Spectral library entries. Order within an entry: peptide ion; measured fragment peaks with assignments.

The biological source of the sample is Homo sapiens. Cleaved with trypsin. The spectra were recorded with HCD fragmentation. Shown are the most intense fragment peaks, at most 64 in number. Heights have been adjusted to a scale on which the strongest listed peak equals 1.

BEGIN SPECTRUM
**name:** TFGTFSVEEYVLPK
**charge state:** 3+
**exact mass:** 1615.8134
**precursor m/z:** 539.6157
m/z Intensität Zuordnung
101.071 0.06
102.055 0.25 imm(E)
110.071 0.08
111.044 0.11
120.081 0.69 imm(F)
129.102 0.33 y1-H2O
130.086 0.10 y1-NH3
131.071 0.07
133.086 1.00
136.076 0.50 imm(Y)
137.060 0.08
137.117 0.10
147.113 0.22 y1
151.097 0.08
155.070 0.18
159.113 0.07
173.128 0.11
175.098 0.07
175.119 0.12
177.112 0.33
185.128 0.08
185.165 0.08
195.123 0.17
199.096 0.08
199.181 0.09
201.124 0.18
211.144 0.06
215.139 0.06
221.128 0.41 a2
226.155 0.15 y2-H2O
227.176 0.06
229.118 0.09
235.145 0.09
239.149 0.19
241.081 0.06
243.123 0.10
244.165 0.93 y2
246.181 0.07
249.123 0.13 b2
259.092 0.12
263.140 0.07
265.119 0.06
283.175 0.16
287.149 0.14
288.132 0.11 b3-H2O
293.113 0.13
301.060 0.09
306.145 0.08 b3
327.201 0.11
331.175 0.08
357.250 0.28 y3
389.182 0.08 b4-H2O
392.181 0.09 int EYV
404.145 0.10 int EEY-H2O
422.155 0.11 int EEY
456.322 0.07 y4
458.201 0.07
475.211 0.06
503.214 0.07
521.225 0.09 int VEEY
605.269 0.08
619.383 0.10 y5
748.423 0.13 y6
877.468 0.14 y7
END SPECTRUM
Probability correct: 0.99

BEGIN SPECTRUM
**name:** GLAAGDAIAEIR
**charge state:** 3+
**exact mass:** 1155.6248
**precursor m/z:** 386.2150
m/z Intensität Zuordnung
102.055 0.17 imm(E)
110.072 0.29
115.087 0.20 int AA-CO
116.071 0.06
120.081 0.24
127.050 0.16
129.066 0.05 int AG
129.102 0.20
130.086 0.08
136.076 0.05
143.082 0.17 int AA
143.118 0.66 a2
145.061 0.10
147.113 0.11
157.134 0.09 int LA-CO
158.093 0.12 y1-NH3
159.092 0.07
169.134 0.05
171.113 0.23 b2
173.092 0.08 int AE-CO
175.119 0.39 y1
185.129 0.06 int LA
187.072 0.06 int DA
197.129 0.13
200.103 0.05 int AAG
201.087 0.08 int AE
211.144 0.05
226.118 0.05
242.150 0.14 b3
243.134 0.06 int EI
244.093 0.23 int AGD
251.151 0.05
256.093 0.31
269.124 0.05
270.109 0.06
271.176 0.13 y2-NH3
272.171 0.09
274.103 0.06
287.135 0.05
288.203 0.60 y2
312.156 0.05
313.187 0.05 b4
315.130 0.19 int AAGD
322.188 0.07
368.192 0.05
369.177 0.09
379.201 0.39
382.208 0.05
383.191 0.06
396.188 0.05
417.246 0.21 y3
419.240 0.17
435.744 0.07
439.232 0.05
467.225 0.09 b6-H2O
471.256 0.05 y4-NH3
485.234 0.06 b6
488.283 1.00 y4
490.277 0.08
504.272 0.06
538.262 0.05 b7-H2O
601.367 0.17 y5
672.404 0.14 y6
844.452 0.17 y8
END SPECTRUM
Probability correct: 0.99

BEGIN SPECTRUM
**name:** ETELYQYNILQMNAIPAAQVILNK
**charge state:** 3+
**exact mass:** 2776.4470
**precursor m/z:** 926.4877
m/z Intensität Zuordnung
102.055 0.06 a1
104.053 0.04 imm(M)
120.081 0.04
129.102 0.05 y1-H2O
136.076 0.09 imm(Y)
141.102 0.04 int PA-CO
169.097 0.09 int PA
186.087 0.04 int NA
195.076 0.04
213.087 0.07 b2-H2O
228.134 0.04 int NI
231.096 0.05 b2
240.134 0.10 int PAA
242.149 0.08 int LQ
243.131 0.04 int EL
246.091 0.08 int MN
261.155 0.08 y2
278.113 0.03 int YN
292.129 0.06 int YQ
299.172 0.05 int NAI
317.128 0.09 int MNA
324.120 0.04
341.218 0.05 int NIL
342.129 0.17 b3-H2O
360.139 0.13 b3
368.192 0.13 int PAAQ
374.150 0.05 int QMN
374.240 0.07 y3
391.198 0.03 int YNI
427.222 0.04
428.158 0.04
445.179 0.03
455.213 0.14 b4-H2O
467.261 0.19 int PAAQV
473.224 0.08 b4
477.292 0.22 y9(2+)
487.324 0.09 y4
558.269 0.07
580.346 0.16 int PAAQVI
586.392 0.03 y5
618.277 0.07 b5-H2O
636.286 0.05 b5
671.356 0.03
693.428 0.08
764.351 0.06 b6
785.387 0.04
785.492 0.04 y7
829.385 0.04
869.923 0.05
870.412 0.04
909.385 0.04
936.557 0.04 y9-NH3
948.461 0.07
949.451 0.04
953.577 1.00 y9
1041.454 0.03 b8
1059.500 0.04
1066.661 0.08 y10
1136.533 0.04 b9-H2O
1137.483 0.04
1154.535 0.06 b9
1239.577 0.05
1240.582 0.05
1267.620 0.03 b10
END SPECTRUM
Probability correct: 0.99

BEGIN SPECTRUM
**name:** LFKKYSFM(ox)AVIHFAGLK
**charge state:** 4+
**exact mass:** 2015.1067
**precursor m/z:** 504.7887
m/z Intensität Zuordnung
110.073 0.54 imm(H)
120.082 0.92 imm(F)
129.103 1.00 y1-H2O
130.087 0.28 y1-NH3
136.077 0.09 imm(Y)
143.119 0.07
147.114 0.29 y1
207.115 0.06
233.167 0.64 a2
261.162 0.15 b2
276.137 0.12 int FAG
276.173 0.14 int FK
317.221 0.17 y3
336.698 0.20 y6(2+)
388.258 0.32 y4
393.240 0.11 y7(2+)
443.767 0.08
472.261 0.07
476.517 0.07 y16(4+)
476.769 0.06 y16(4+)+i
478.299 0.10
488.788 0.11 parent-CH4SO(4+)
489.040 0.12 parent-CH4SO(4+)+i
494.609 0.13 b12(3+)
498.285 0.06
499.282 0.06
519.813 0.09 y10-CH4SO(2+)
526.280 0.12
535.329 0.54 y5
543.298 0.09 y14(3+)
551.812 0.11 y10(2+)
559.794 0.07
564.665 0.10
564.996 0.11
567.310 0.08 b14(3+)
580.325 0.06
584.335 0.07
585.997 0.18 y15(3+)
586.326 0.21 y15(3+)+i
593.347 0.07 y11-CH4SO(2+)
602.339 0.13
613.687 0.10
616.336 0.14 b10(2+)
625.349 0.08 y11(2+)
635.020 0.15 y16(3+)
639.369 0.07
654.370 0.12
668.863 0.07 y12(2+)
672.388 0.50 y6
672.878 0.10 b11(2+)
684.859 0.08
709.403 0.06
718.396 0.11 y13-CH4SO(2+)
741.406 0.15 b12(2+)
750.396 0.17 y13(2+)
782.444 0.13 y14-CH4SO(2+)
785.474 0.39 y7
801.429 0.08
814.443 0.22 y14(2+)
872.443 0.06
879.481 0.06
884.548 0.12 y8
955.584 0.14 y9
971.508 0.07
END SPECTRUM
Probability correct: 0.99